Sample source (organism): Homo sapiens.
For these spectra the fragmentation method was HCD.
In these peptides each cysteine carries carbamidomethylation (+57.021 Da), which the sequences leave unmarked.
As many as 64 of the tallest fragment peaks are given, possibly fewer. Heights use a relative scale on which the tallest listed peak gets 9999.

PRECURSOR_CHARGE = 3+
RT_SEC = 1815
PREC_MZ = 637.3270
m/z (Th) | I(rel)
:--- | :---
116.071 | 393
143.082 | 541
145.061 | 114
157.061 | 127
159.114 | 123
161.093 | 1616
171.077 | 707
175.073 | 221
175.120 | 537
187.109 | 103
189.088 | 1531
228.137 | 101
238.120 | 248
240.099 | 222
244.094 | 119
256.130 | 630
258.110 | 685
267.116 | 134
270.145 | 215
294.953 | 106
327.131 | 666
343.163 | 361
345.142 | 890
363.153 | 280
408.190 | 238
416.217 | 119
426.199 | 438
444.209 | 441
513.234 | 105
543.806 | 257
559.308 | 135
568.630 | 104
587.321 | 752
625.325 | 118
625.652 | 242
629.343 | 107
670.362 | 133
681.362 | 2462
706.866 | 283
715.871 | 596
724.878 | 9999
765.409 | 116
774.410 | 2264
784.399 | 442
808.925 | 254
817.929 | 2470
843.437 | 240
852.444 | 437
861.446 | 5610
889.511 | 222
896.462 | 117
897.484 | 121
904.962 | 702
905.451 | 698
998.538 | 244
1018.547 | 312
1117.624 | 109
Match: TSSSVSSTSATINGGLRRE [90%]
Modifications: none
Calculated mass: 1908.9501 Da
Intensity explained: 80%
Bonds covered: 8 of 18
Observed mass: 1908.959 Da
Order taken from the database: S7-T8, A10-E19
Fragment annotation:
724.878: y14++
861.446: y17++
817.929: y16++
681.362: y13++
774.410: y15++
161.093: a2
189.088: b2
345.142: b4-H2O
587.321: y11++
171.077: b2-H2O
904.962: y18++
258.110: b3-H2O
715.871: y14-H2O++
444.209: b5-H2O
852.444: y17-H2O++
363.153: b4
543.806: y10++
808.925: y16-H2O++
998.538: y9-NH3
175.073: int SS
670.362: y6-NH3
157.061: int SS-H2O
159.114: int SV-CO
897.484: y8-NH3
765.409: y15-H2O++
187.109: int SV
228.137: int IN